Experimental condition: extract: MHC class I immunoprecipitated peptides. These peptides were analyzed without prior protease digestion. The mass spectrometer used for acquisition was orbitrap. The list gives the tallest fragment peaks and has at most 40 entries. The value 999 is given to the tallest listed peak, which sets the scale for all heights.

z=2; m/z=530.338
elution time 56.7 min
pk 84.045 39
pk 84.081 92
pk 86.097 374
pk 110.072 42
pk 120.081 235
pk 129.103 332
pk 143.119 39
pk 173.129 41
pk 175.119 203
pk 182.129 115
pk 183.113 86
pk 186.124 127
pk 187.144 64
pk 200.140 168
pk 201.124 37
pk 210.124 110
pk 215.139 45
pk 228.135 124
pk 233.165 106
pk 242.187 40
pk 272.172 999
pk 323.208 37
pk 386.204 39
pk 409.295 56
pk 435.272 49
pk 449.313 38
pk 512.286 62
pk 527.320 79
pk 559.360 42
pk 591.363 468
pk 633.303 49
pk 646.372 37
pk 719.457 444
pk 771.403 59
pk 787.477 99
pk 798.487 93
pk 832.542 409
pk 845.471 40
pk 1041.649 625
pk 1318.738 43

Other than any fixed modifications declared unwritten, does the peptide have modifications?
No, there is none to report.

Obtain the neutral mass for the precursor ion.
1058.661 Da, where the mass equals 2 times (m/z − 1.00728).

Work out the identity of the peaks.
y1 175.119, y3 435.272, y5 591.363, y6 719.457, y7 832.542, b2 228.135, b2-H2O 210.124, b3-H2O 323.208, a2 200.140, int(KG) 186.124, int(IK) 242.187, Imm-Q-NH3 84.045, Imm-K-NH3 84.081, Imm-L/I 86.097, Imm-F 120.081

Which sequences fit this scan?
QVIKGVLFR (firm, 99%)

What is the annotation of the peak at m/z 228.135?
At m/z 228.135: b2, corresponding to the first 2 residues (QV), charge 1+.

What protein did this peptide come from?
Putative lipid scramblase CLPTM1 (CLPTM1, O96005), residues 54 to 62.

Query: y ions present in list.
y1, y3, y5, y6 and y7.

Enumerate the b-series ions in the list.
b2.